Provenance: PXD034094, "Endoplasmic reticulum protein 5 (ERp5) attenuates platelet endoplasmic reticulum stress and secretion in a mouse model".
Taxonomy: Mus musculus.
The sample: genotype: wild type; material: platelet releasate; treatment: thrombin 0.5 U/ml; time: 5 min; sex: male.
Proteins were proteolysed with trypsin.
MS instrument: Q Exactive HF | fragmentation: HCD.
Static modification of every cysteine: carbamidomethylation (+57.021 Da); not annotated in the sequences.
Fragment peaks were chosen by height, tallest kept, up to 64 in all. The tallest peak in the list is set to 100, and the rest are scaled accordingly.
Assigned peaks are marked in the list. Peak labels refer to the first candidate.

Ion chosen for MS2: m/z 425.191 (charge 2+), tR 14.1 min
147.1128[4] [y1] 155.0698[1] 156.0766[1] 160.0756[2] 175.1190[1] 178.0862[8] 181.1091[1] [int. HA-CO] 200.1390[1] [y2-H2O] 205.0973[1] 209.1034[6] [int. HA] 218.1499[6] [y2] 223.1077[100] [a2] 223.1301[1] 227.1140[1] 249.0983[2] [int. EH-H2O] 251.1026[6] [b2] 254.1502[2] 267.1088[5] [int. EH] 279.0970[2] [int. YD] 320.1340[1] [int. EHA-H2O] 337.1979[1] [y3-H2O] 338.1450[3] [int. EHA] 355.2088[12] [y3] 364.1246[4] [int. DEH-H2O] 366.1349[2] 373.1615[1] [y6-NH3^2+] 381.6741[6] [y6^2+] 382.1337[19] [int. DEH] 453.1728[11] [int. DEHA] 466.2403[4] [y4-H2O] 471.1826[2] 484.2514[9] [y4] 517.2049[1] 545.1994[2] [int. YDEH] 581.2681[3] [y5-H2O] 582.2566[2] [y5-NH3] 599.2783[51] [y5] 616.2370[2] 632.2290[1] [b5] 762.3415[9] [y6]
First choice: SYDEHAK
Confidence: 0.99
Modified residues: none; Molecular formula: C36H52N10O14; Calculated mass: 848.3664 Da; Backbone bonds with an ion: 6 of 6; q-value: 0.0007; Cleavage: one end was not made by the enzyme; Residues whose order the peaks leave open: none